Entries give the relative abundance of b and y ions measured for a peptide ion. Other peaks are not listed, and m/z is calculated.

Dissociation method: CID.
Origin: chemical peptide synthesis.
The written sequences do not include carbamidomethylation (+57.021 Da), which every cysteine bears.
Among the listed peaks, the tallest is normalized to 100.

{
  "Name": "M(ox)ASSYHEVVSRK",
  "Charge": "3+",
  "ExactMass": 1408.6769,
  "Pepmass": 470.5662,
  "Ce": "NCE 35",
  "data": [[147.113,1,"y1+"],[195.627,1,"y3++"],[219.080,11,"b2+"],[245.161,1,"y4++"],[294.695,2,"y5++"],[303.214,1,"y2+"],[306.112,2,"b3+"],[347.137,2,"b6++"],[359.216,2,"y6++"],[390.246,3,"y3+"],[393.144,1,"b4+"],[411.658,5,"b7++"],[461.192,4,"b8++"],[489.314,9,"y4+"],[509.277,4,"y8++"],[510.726,1,"b9++"],[552.793,15,"y9++"],[556.207,1,"b5+"],[588.383,10,"y5+"],[596.309,100,"y10++"],[631.828,31,"y11++"],[632.293,31,"b11++"],[693.266,1,"b6+"],[717.425,4,"y6+"],[822.309,1,"b7+"],[854.484,1,"y7+"],[921.377,1,"b8+"],[1017.548,1,"y8+"],[1020.445,1,"b9+"]]
}

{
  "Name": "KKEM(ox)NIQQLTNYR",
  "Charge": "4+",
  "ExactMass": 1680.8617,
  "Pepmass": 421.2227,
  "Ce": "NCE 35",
  "data": [[129.102,5,"b2++"],[129.418,5,"b3+++"],[175.119,7,"y1+"],[193.624,1,"b3++"],[216.444,1,"b5+++"],[226.616,3,"y3++"],[254.139,1,"b6+++"],[257.197,1,"b2+"],[267.141,1,"b4++"],[277.140,8,"y4++"],[296.825,2,"b7+++"],[324.163,2,"b5++"],[333.682,8,"y5++"],[338.182,7,"y2+"],[339.511,25,"b8+++"],[377.206,65,"b9+++"],[386.240,5,"b3+"],[397.711,7,"y6++"],[410.889,72,"b10+++"],[444.734,23,"b7++"],[448.903,3,"b11+++"],[452.225,41,"y3+"],[503.257,6,"b12+++"],[508.763,100,"b8++"],[518.283,6,"y8++"],[518.596,6,"y12+++"],[533.275,3,"b4+"],[553.273,96,"y4+"],[565.305,29,"b9++"],[575.304,4,"y9++"],[615.829,2,"b10++"],[647.318,1,"b5+"],[666.357,8,"y5+"],[713.343,1,"y11++"],[754.382,1,"b12++"],[760.402,1,"b6+"],[777.391,1,"y12++"],[794.416,1,"y6+"],[888.461,1,"b7+"]]
}

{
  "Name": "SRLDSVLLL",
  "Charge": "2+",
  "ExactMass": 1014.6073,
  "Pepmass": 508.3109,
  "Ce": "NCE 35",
  "data": [[244.140,1,"b2+"],[245.186,26,"y2+"],[280.145,1,"b5++"],[329.680,1,"b6++"],[357.224,1,"b3+"],[358.270,7,"y3+"],[386.222,19,"b7++"],[442.764,100,"b8++"],[457.338,2,"y4+"],[464.795,2,"y8++"],[472.251,3,"b4+"],[544.370,1,"y5+"],[559.283,1,"b5+"],[658.352,11,"b6+"],[659.397,3,"y6+"],[771.436,56,"b7+"],[772.482,23,"y7+"],[884.520,18,"b8+"]]
}